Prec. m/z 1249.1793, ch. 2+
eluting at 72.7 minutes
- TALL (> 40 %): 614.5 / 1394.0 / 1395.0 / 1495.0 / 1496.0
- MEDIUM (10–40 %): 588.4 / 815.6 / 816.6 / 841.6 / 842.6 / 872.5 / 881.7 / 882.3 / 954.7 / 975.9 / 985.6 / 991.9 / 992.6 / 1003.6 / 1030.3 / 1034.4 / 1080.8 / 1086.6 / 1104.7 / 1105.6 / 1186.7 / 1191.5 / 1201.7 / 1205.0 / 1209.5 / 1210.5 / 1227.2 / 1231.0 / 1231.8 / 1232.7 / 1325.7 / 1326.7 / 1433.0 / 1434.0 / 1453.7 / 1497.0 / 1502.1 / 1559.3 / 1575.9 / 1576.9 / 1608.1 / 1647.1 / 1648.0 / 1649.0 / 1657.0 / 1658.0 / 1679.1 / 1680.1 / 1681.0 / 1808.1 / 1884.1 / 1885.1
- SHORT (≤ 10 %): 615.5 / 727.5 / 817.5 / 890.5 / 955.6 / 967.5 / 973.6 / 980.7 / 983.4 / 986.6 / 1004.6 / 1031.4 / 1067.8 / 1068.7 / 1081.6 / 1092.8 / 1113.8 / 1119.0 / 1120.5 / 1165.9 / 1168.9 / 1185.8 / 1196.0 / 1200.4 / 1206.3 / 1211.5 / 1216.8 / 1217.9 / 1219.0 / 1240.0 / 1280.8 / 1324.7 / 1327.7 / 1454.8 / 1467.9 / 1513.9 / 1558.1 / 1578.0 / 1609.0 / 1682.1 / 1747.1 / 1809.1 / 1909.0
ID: MTTQDIEAITPQTLINIRPVTAA
Confidence in the match: 0.99
Formula: C108H185N29O36S; Explained intensity: 47%; Bonds covered: 12 of 22; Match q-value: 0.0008; Peptide ends: one end was not made by the enzyme; Residues the ladder does not order: M1-I6, R18-A23
Fragment annotation: y6 614.5, y6 M+1 615.5, y7 727.5, y8 841.6, y8 M+1 842.6, b8-H2O 872.5, b8 890.5, y9 954.7, b9-H2O 985.6, b9 1003.6, b9 M+1 1004.6, y10 1067.8, b10-H2O 1086.6, b10 1104.7, b10 M+1 1105.6, y11 1168.9, b11 1201.7, y13 1394.0, y13 M+1 1395.0, y14 1495.0, y14 M+1 1496.0, y15 1608.1, y15 M+1 1609.0, b15 1657.0, b15 M+1 1658.0, y16 1679.1, y16 M+1 1680.1, y17 1808.1, y17 M+1 1809.1, b17 1884.1, b17 M+1 1885.1

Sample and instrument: The sample under study is from Cutibacterium granulosum DSM 20700. Proteolysis: trypsin. Mass spectrometer Orbitrap Fusion Lumos, fragmentation CID. Fragments were measured at unit resolution, so match them within 0.5 m/z.